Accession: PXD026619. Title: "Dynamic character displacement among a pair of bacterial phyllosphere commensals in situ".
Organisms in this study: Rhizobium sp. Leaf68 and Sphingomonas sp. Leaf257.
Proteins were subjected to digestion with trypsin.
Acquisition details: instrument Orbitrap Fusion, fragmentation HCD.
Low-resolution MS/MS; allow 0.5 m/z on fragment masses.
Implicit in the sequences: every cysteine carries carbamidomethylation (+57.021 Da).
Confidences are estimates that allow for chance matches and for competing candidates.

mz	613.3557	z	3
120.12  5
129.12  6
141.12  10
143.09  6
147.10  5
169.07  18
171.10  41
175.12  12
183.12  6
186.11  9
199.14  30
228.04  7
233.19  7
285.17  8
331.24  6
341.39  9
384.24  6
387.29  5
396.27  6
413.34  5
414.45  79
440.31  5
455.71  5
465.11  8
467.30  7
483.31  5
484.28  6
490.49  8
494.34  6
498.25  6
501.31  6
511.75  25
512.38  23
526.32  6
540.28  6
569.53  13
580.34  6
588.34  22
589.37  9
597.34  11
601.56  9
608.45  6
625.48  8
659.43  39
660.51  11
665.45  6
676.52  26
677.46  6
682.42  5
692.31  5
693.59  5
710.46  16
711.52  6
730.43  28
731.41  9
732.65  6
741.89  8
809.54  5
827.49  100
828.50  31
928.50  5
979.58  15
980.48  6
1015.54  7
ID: VVVGQGGILSTPAASNVIR
ID confidence: 0.99
Monoisotopic mass: 1837.0421 Da
Mass error: +1.7 ppm
Share of listed intensity explained: 62%
Precursor neutral mass: 1837.045 Da
Fragment matches: 171.10 a2, 175.12 y1, 199.14 b2, 387.29 y3, 414.45 y8^2, 484.28 y4-NH3, 501.31 y4, 512.38 a6, 540.28 b6, 580.34 b7-NH3, 588.34 y5, 589.37 y5 iso1, 597.34 b7, 659.43 y6, 660.51 y6 iso1, 682.42 a8, 710.46 b8, 711.52 b8 iso1, 730.43 y7, 731.41 y7 iso1, 809.54 y8-H2O, 827.49 y8, 828.50 y8 iso1, 928.50 y9, 1015.54 y10